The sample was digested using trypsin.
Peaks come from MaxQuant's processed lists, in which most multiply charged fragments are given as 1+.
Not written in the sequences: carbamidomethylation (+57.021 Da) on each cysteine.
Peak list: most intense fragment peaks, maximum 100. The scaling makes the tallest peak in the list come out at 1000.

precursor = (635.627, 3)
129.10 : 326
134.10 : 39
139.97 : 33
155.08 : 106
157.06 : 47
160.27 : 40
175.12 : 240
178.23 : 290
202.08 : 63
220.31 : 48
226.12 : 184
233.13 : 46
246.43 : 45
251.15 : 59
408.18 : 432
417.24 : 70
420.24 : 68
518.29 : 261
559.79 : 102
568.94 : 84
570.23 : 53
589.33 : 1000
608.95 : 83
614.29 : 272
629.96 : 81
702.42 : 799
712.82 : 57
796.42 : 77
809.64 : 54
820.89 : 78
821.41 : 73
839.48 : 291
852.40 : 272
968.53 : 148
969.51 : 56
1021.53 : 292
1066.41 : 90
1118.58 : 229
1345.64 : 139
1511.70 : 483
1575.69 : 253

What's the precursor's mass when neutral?
In daltons, 1903.859, from (m/z − 1.00728) × 3.

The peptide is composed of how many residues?
Residue count: 16.

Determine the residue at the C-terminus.
Arginine, written R.

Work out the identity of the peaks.
175.12 y1, 202.08 b2, 251.15 internal-HL, 417.24 y3, 420.24 y7++, 518.29 y4, 589.33 y5, 614.29 p-CH4SO+++, 702.42 y6, 839.48 y7, 852.40 y14++, 1066.41 b9, 1345.64 y11, 1511.70 y13-CH4SO, 1575.69 y13

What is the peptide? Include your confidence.
SNKDDM[Oxidation]ETEHLATLER - 99%

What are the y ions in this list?
y1, y3, y4, y5, y6, y7, y11, y13 and y14.

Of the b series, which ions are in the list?
b2 and b9.

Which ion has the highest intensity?
The identity of the m/z 589.33 peak is y5: the last 5 residues (ATLER), charge 1+.